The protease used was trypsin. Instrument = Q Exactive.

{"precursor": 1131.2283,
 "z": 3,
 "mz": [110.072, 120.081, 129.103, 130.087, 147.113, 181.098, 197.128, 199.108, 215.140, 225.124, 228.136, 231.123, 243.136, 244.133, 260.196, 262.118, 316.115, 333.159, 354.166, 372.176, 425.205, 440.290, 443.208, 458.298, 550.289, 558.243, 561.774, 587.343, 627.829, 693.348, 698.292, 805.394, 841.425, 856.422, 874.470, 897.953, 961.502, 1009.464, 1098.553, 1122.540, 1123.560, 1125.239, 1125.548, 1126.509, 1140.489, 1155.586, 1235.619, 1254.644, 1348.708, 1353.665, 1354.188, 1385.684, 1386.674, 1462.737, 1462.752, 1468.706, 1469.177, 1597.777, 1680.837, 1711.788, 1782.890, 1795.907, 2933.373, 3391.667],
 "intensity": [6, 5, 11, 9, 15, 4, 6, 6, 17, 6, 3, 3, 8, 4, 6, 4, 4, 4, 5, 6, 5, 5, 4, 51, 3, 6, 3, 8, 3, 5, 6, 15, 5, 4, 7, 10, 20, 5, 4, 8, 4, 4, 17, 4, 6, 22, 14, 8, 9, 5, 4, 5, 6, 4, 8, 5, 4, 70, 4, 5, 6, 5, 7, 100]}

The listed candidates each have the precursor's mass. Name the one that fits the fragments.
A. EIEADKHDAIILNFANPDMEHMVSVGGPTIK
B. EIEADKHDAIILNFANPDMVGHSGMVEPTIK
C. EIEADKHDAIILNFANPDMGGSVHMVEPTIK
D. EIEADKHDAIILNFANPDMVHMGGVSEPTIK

EIEADKHDAIILNFANPDMVGHSGMVEPTIK (B). Matched b and y ions stand at 23 for A, 28 for B, 24 for C and 25 for D.

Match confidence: almost certain, 99%
Identified fragments: 147.11 is y1 | 260.20 is y2 | 458.30 is y4 | 587.34 is y5 | 874.47 is y8 | 961.50 is y9 | 1098.55 is y10 | 1155.59 is y11 | 1254.64 is y12 | 627.83 is y12++ | 1385.68 is y13 | 693.35 is y13++ | 1597.78 is y15 | 1711.79 is y16 | 856.42 is y16++ | 1353.67 is y25++ | 243.14 is b2 | 372.18 is b3 | 443.21 is b4 | 558.24 is b5 | 1009.46 is b9 | 1122.54 is b10 | 561.77 is b10++ | 1235.62 is b11 | 1348.71 is b12 | 1462.75 is b13 | 1680.84 is b15 | 897.95 is b16++ | 129.10 is y1-H2O | 130.09 is y1-NH3 | 440.29 is y4-H2O | 225.12 is b2-H2O | 354.17 is b3-H2O | 425.21 is b4-H2O | 805.39 is b7-H2O | 215.14 is a2 | 1125.24 is p-H2O+++ | 1125.55 is p-NH3+++ | 3391.67 is p | 181.10 is int. PT-H2O | 199.11 is int. PT | 228.14 is int. LN | 262.12 is int. NF | 316.12 is int. EAD | 110.07 is imm(H) | 120.08 is imm(F)